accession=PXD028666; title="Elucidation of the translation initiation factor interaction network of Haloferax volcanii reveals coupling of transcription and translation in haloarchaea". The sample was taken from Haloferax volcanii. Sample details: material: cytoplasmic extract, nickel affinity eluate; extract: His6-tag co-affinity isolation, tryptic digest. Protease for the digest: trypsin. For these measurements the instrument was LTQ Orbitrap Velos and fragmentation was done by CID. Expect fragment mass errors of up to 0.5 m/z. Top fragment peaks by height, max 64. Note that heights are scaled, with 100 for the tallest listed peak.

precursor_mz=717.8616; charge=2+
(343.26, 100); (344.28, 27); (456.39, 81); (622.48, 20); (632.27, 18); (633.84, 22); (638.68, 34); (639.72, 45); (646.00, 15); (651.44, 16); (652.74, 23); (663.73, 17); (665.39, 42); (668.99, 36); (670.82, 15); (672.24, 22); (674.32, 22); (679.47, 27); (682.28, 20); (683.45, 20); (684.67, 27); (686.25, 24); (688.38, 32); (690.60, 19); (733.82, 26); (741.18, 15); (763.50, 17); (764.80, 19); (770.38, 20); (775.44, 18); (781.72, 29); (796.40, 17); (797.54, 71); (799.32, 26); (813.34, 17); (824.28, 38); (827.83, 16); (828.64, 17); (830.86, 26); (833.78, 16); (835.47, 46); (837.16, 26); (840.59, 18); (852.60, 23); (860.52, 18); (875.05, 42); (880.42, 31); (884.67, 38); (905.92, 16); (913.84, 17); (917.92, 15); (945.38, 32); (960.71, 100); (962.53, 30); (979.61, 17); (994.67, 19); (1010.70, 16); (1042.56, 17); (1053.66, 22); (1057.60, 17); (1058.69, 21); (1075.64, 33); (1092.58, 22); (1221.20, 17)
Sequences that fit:
1) MTGNAYNNILPAR, probability 99%
Calculated monoisotopic mass: 1433.7085 Da | Error: +0.1 ppm | Explained intensity: 25% | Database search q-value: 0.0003 | Order taken from the database: M1-A5, N8-I9, P11-R13
Fragment matches: 343.26 = y3 | 456.39 = y4 | 683.45 = y6 | 797.54 = y7 | 960.71 = y8 | 962.53 = b9-17 | 979.61 = b9 | 1092.58 = b10